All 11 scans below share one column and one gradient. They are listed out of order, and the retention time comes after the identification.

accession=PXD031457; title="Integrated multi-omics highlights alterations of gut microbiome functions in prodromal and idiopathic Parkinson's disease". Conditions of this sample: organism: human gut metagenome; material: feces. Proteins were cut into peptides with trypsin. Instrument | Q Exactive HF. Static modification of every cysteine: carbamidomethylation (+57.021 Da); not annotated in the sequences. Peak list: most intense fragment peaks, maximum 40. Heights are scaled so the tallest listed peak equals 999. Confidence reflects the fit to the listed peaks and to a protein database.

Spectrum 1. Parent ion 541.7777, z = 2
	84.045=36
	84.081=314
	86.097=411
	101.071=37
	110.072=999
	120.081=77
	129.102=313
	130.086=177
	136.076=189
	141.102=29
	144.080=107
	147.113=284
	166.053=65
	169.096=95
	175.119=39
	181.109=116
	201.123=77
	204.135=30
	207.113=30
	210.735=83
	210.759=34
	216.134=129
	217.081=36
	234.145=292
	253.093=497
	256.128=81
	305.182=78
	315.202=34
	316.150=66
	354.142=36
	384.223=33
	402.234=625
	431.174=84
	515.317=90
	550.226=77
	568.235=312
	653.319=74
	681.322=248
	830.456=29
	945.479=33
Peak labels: {"Imm-K-17": 84.081, "Imm-L/I": 86.097, "Imm-H": 110.072, "y1-18": 129.102, "y1-17": 130.086, "PA-28 internal": 141.102, "y1": 147.113, "PA internal": 169.096, "TV internal": 201.123, "y2-18": 216.134, "DT internal": 217.081, "y2": 234.145, "b2": 253.093, "PAS internal": 256.128, "y3": 305.182, "DTV internal": 316.150, "b3": 354.142, "y4-18": 384.223, "y4": 402.234, "DTVD internal": 431.174, "y5": 515.317, "b5-18": 550.226, "b5": 568.235, "a6": 653.319, "b6": 681.322, "y8": 830.456, "y9": 945.479}
Peptide call: HDTVDIPASK, 99%
tR = 33.9 min

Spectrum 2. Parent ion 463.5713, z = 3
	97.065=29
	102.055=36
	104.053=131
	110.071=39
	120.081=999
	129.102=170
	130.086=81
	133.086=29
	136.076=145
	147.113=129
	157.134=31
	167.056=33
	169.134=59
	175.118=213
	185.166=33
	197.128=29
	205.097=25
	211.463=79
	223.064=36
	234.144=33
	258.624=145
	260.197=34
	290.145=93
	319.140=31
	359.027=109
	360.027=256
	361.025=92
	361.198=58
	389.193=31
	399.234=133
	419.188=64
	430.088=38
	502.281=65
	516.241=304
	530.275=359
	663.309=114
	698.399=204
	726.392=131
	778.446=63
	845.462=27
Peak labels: {"Imm-E": 102.055, "Imm-M": 104.053, "Imm-F": 120.081, "PV-28 internal": 169.134, "y1": 175.118, "PV internal": 197.128, "y4^2": 258.624, "y2": 290.145, "b3": 399.234, "y3": 419.188, "a4": 502.281, "y4": 516.241, "b4": 530.275, "y5": 663.309, "a6": 698.399, "b6": 726.392}
Peptide call: RLEMPVFPEDR, 99%
tR = 80.4 min

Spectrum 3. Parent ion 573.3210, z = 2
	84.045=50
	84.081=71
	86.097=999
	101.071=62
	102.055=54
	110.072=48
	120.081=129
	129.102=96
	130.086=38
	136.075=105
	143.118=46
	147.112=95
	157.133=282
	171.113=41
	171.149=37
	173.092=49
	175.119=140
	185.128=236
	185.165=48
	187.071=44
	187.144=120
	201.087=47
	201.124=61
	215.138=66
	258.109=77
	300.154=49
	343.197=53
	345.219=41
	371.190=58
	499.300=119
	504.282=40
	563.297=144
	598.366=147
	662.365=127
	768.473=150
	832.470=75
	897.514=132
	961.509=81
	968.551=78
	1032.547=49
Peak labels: {"Imm-E-18": 84.045, "Imm-L/I": 86.097, "Imm-E": 102.055, "GL-28 internal": 143.118, "a2": 157.133, "GL internal": 171.113, "AE-28 internal": 173.092, "y1": 175.119, "b2": 185.128, "EG internal": 187.071, "AE internal": 201.087, "AEG internal": 258.109, "EGL internal": 300.154, "a4": 343.197, "b4": 371.190, "y5-64": 499.300, "y5": 563.297, "y6-64": 598.366, "y6": 662.365, "y8-64": 768.473, "y8": 832.470, "y9-64": 897.514, "y9": 961.509, "y10-64": 968.551, "y10": 1032.547}
Peptide call: IAEGLVAM[Oxidation]AVR, 99%
tR = 66.1 min

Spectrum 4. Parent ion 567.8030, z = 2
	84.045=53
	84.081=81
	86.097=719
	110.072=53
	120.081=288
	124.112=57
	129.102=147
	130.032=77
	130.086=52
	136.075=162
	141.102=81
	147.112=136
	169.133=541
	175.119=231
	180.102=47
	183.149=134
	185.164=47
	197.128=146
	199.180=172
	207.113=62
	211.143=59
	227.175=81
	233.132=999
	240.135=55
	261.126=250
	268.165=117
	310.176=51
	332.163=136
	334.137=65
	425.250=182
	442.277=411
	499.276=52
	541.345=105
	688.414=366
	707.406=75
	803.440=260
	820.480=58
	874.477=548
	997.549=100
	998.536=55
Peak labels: {"Imm-L/I": 86.097, "Imm-F": 120.081, "y1": 175.119, "b2-64": 197.128, "a2": 233.132, "b2": 261.126, "b3-64": 268.165, "b3": 332.163, "ADF internal": 334.137, "y4-17": 425.250, "y4": 442.277, "y5": 541.345, "y6": 688.414, "y7": 803.440, "y8": 874.477}
Peptide call: M[Oxidation]IADFVPVAR, 99%
tR = 74.2 min

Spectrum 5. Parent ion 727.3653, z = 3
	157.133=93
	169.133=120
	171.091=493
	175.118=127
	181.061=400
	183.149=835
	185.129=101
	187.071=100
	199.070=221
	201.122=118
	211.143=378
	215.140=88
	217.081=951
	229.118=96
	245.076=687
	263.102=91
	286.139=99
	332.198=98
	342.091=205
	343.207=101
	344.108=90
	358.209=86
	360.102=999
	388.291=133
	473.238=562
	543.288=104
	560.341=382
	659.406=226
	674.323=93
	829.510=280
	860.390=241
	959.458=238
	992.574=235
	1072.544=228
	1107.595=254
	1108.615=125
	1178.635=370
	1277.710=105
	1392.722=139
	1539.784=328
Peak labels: {"PI-28 internal": 183.149, "DA internal": 187.071, "DL-28 internal": 201.122, "PI internal": 211.143, "a2": 217.081, "DL internal": 229.118, "b2": 245.076, "FD internal": 263.102, "DVA internal": 286.139, "b3-18": 342.091, "PIF internal": 358.209, "b3": 360.102, "y3": 388.291, "PIFD internal": 473.238, "y5": 560.341, "y6": 659.406, "y8": 829.510, "y9": 992.574, "y10": 1107.595, "y10 iso1": 1108.615, "y11": 1178.635, "y12": 1277.710, "y13": 1392.722, "y14": 1539.784}
Peptide call: DEDAPIFDVADYGLVGDLKK, 99%
tR = 113.5 min

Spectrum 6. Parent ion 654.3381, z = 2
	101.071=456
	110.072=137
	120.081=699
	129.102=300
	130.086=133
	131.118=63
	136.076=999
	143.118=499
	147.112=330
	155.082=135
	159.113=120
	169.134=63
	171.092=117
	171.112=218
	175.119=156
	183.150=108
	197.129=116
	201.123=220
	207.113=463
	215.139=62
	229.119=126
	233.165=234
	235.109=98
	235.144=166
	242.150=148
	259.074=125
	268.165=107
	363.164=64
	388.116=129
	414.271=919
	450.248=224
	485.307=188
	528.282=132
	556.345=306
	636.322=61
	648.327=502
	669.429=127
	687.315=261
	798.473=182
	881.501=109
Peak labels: {"Imm-Q": 101.071, "y1-18": 129.102, "y1-17": 130.086, "Imm-Y": 136.076, "GL-28 internal": 143.118, "y1": 147.112, "PG internal": 155.082, "GL internal": 171.112, "a2": 207.113, "b2": 235.109, "PGL internal": 268.165, "b3": 363.164, "y4": 414.271, "y5": 485.307, "y10-18^2": 528.282, "y6": 556.345, "y7": 669.429, "y8": 798.473, "y9-64": 881.501}
Peptide call: AYQM[Oxidation]EIAAPGLK, 99%
tR = 60.3 min

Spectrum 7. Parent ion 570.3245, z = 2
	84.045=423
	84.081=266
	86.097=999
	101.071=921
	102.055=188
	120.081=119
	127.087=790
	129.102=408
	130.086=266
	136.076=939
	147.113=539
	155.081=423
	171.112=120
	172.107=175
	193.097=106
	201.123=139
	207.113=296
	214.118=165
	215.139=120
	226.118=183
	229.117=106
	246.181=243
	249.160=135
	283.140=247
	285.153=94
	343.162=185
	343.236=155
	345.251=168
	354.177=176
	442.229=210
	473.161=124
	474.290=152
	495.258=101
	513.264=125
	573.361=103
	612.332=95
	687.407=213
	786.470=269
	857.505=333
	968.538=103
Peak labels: {"Imm-E-18": 84.045, "Imm-K-17": 84.081, "Imm-Q": 101.071, "Imm-E": 102.055, "a2": 127.087, "y1-18": 129.102, "y1-17": 130.086, "y1": 147.113, "b2": 155.081, "y2": 246.181, "b3": 283.140, "AVN internal": 285.153, "NVE internal": 343.162, "y3": 345.251, "b4": 354.177, "VNVE internal": 442.229, "y4": 474.290, "y5": 573.361, "y6": 687.407, "y7": 786.470, "y8": 857.505, "y9-17": 968.538}
Peptide call: GPQAVNVEVVK, 99%
tR = 52.4 min

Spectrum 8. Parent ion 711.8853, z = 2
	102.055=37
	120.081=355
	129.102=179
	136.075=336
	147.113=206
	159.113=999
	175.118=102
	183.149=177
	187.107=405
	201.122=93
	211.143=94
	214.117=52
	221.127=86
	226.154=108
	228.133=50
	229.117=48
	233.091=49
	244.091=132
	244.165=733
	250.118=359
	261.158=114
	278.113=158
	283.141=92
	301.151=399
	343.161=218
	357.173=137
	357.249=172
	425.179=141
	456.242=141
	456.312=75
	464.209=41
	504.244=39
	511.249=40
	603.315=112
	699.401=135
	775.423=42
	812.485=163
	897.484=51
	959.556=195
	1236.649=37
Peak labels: {"Imm-F": 120.081, "y1-18": 129.102, "Imm-Y": 136.075, "y1": 147.113, "a2": 159.113, "LP-28 internal": 183.149, "b2": 187.107, "LD-28 internal": 201.122, "LP internal": 211.143, "VN internal": 214.117, "y2-18": 226.154, "QV internal": 228.133, "LD internal": 229.117, "DQ internal": 244.091, "y2": 244.165, "NY-28 internal": 250.118, "FL internal": 261.158, "NY internal": 278.113, "b3-18": 283.141, "b3": 301.151, "DQV internal": 343.161, "LDQ internal": 357.173, "y3": 357.249, "NYF internal": 425.179, "LDQV internal": 456.242, "y4": 456.312, "b4": 464.209, "FLDQ internal": 504.244, "y6": 699.401, "y7": 812.485, "y8": 959.556, "y10": 1236.649}
Peptide call: SVNYFLDQVLPK, 99%
tR = 109.0 min

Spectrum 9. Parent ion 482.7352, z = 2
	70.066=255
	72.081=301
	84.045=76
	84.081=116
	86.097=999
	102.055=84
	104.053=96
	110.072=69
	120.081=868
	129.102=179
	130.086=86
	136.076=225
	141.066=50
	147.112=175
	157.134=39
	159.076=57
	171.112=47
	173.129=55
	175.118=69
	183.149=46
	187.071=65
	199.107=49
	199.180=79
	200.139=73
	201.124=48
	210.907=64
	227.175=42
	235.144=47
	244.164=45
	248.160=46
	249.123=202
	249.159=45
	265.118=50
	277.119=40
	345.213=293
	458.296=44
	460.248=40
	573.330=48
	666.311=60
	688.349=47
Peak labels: {"Imm-P": 70.066, "Imm-E-18": 84.045, "Imm-K-17": 84.081, "Imm-L/I": 86.097, "Imm-E": 102.055, "Imm-F": 120.081, "y1-18": 129.102, "y1-17": 130.086, "y1": 147.112, "PT-28 internal": 171.112, "PT internal": 199.107, "y2": 248.160, "a2": 249.123, "b2": 277.119, "y3": 345.213, "y4": 458.296, "y5": 573.330, "y6": 688.349}
Peptide call: FEDDIPTK, 99%
tR = 45.6 min

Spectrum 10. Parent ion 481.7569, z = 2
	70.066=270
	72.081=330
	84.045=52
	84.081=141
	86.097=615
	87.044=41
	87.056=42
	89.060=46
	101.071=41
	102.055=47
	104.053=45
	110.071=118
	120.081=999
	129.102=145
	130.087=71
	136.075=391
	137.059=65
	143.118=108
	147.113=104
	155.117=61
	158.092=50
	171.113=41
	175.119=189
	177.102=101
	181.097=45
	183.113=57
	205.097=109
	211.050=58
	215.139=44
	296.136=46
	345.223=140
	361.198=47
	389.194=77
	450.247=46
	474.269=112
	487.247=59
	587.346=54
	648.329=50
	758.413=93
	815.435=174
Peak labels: {"Imm-E-18": 84.045, "Imm-L/I": 86.097, "Imm-N": 87.056, "Imm-E": 102.055, "Imm-F": 120.081, "GI-28 internal": 143.118, "y1-17": 158.092, "GI internal": 171.113, "y1": 175.119, "a2": 177.102, "b2": 205.097, "y3": 345.223, "y4": 474.269, "y5": 587.346, "y7": 758.413, "y8": 815.435}
Peptide call: FGGNLEGIR, 99%
tR = 58.2 min

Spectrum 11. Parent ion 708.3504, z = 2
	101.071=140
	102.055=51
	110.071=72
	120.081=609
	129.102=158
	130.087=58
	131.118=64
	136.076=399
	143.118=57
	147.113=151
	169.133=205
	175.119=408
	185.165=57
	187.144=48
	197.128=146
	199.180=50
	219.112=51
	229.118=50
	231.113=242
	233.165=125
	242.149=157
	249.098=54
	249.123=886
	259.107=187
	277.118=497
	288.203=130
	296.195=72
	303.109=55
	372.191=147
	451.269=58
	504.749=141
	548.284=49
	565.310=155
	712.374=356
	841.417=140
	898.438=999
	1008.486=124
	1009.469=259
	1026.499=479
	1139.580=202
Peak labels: {"Imm-Q": 101.071, "a1": 102.055, "Imm-F": 120.081, "Imm-Y": 136.076, "y1": 175.119, "LQ internal": 242.149, "a2": 249.123, "b2-18": 259.107, "b2": 277.118, "y2": 288.203, "b3-18": 372.191, "y3": 451.269, "y8-18^2": 504.749, "y4-17": 548.284, "y4": 565.310, "y5": 712.374, "y6": 841.417, "y7": 898.438, "y8-18": 1008.486, "y8-17": 1009.469, "y8": 1026.499, "y9": 1139.580}
Peptide call: EFLQGEFNYLR, 99%
tR = 96.7 min